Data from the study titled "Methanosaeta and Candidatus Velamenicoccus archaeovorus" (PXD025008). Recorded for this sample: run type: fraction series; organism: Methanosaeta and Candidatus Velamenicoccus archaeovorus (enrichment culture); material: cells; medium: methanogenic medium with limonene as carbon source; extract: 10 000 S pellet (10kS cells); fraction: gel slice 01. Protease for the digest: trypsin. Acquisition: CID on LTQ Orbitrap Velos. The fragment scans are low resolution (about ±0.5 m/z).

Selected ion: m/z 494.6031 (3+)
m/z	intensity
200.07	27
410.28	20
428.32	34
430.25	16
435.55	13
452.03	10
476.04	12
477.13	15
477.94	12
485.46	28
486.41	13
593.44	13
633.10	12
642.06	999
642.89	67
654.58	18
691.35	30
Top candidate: AKPEGEIEKPIDR
Assignment confidence: 90%
Elemental formula: C64H108N18O22
Error: -0.7 ppm
Precursor neutral mass: 1480.787 Da
Ion assignments: 642.06: y11^2, 200.07: b2 +AK